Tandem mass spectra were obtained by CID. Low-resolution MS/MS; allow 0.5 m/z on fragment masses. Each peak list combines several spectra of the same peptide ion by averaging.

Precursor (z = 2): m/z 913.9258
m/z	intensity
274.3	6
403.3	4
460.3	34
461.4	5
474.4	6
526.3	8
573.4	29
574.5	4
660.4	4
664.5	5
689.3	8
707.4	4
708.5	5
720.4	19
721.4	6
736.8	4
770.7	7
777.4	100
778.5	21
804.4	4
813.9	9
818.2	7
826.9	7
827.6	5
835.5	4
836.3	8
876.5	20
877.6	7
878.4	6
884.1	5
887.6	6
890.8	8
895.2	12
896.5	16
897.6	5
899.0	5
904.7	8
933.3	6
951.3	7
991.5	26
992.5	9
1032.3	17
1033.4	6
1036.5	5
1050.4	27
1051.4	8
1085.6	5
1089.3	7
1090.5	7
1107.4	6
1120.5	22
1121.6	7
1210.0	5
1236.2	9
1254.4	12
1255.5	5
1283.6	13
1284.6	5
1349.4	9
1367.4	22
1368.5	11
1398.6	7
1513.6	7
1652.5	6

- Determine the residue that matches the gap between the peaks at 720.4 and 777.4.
  A residue mass of 57.0, that of glycine (G), matches the observed gap of 57.0.

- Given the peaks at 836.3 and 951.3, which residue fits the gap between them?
  Difference 115.0, in line with aspartate (D) (residue mass 115.0).

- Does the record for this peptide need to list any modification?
  No, none to report.

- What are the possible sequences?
  EALDDYEDVGFIGEVR, probability 99%

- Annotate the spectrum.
  274.3 is y2; 403.3 is y3; 460.3 is y4; 573.4 is y5; 720.4 is y6; 777.4 is y7; 876.5 is y8; 991.5 is y9; 1120.5 is y10; 1283.6 is y11; 1398.6 is y12; 1513.6 is y13; 813.9 is y14^2+; 707.4 is b6; 836.3 is b7; 951.3 is b8; 1050.4 is b9; 1107.4 is b10; 1254.4 is b11; 526.3 is b5-18; 689.3 is b6-18; 818.2 is b7-18; 933.3 is b8-18; 1032.3 is b9-18; 461.4 is y4 13C; 574.5 is y5 13C; 721.4 is y6 13C; 778.5 is y7 13C; 877.6 is y8 13C; 992.5 is y9 13C; 1051.4 is b9 13C; 1121.6 is y10 13C; 1255.5 is b11 13C; 1284.6 is y11 13C

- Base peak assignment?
  mz=777.4; ion=y7; description=the last 7 residues (GFIGEVR), charge 1+

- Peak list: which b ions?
  b6, b7, b8, b9, b10 and b11.

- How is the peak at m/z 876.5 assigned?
  You are looking at y8 at m/z 876.5, which corresponds to the last 8 residues (VGFIGEVR), charge 1+.

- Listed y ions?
  y2, y3, y4, y5, y6, y7, y8, y9, y10, y11, y12, y13 and y14.